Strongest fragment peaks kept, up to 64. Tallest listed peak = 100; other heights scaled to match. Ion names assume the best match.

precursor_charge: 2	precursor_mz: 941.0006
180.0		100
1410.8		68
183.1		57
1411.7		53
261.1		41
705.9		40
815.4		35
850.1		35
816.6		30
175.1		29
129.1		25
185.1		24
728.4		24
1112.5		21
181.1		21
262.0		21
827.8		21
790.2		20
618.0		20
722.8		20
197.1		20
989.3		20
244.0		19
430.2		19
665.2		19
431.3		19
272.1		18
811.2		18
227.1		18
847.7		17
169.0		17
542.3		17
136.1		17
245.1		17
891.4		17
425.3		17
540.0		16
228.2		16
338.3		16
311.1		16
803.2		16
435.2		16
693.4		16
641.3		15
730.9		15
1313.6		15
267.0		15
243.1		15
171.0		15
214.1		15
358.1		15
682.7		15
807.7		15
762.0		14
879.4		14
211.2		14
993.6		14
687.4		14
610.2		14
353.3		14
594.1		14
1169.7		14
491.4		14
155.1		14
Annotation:
1410.8	y15
1411.7	y15 M+1
261.1	b2
705.9	y15++
815.4	y8
175.1	y1
728.4	y7
1112.5	y11
430.2	y4
811.2	y17++
1313.6	y14
243.1	b2-H2O
358.1	b3
Ranked matches:
1) IM(+15.99)PLPSGGPSISQGLPASR, 0.99
Modified residues: oxidation on M2
Formula: C81H137N23O26S
Calculated monoisotopic mass: 1879.9826 Da
Precursor error: +2.2 ppm
Intensity explained: 28%
Observed mass: 1879.987 Da

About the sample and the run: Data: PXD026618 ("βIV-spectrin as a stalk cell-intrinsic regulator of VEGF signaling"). Taxon: Mus musculus. Experimental condition: material: endothelial cells. These spectra were measured on Orbitrap Fusion Lumos. Fragments were measured at unit resolution, so match them within 0.5 m/z.